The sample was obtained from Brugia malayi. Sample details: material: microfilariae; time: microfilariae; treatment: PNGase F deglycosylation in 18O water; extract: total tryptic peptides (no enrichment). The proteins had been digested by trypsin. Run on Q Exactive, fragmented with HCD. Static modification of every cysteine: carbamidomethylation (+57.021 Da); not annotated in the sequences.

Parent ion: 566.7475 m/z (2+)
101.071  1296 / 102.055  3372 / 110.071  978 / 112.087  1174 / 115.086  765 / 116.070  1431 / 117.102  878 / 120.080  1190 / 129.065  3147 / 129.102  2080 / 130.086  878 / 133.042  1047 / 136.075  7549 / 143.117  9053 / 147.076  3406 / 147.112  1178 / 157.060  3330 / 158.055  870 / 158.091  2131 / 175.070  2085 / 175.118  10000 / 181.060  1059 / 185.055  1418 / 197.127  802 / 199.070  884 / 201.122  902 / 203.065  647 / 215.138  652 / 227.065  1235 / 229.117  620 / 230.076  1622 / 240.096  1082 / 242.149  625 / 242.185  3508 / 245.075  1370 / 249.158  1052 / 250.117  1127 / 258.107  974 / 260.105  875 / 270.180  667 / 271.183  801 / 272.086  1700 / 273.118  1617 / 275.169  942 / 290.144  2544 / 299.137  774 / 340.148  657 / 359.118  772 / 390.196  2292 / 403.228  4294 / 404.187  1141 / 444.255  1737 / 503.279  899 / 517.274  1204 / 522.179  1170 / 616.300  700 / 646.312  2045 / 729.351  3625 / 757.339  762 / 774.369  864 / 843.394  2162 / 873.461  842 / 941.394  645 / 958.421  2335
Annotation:
- y1, 175.118
- Imm-Y, 136.075
- y3, 403.228
- y5, 729.351
- a2, 147.076
- b2-H2O, 157.060
- y2, 290.144
- y7, 958.421
- y6, 843.394
- y1-NH3, 158.091
- b2, 175.070
- b3-H2O, 272.086
- internal DN, 230.076
- y2-NH3, 273.118
- internal SD-H2O, 185.055
- Imm-R-NH3, 112.087
- internal LD-CO, 201.122
- internal SD, 203.065
- y7-NH3, 941.394
- internal LD, 229.117
First choice: SSDNYYLDR, probability 0.99
PTMs: none
Elemental formula: C48H69N13O19
Explained intensity: 47%
Backbone bonds with an ion: 6 of 8
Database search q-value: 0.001
Measured neutral mass: 1131.480 Da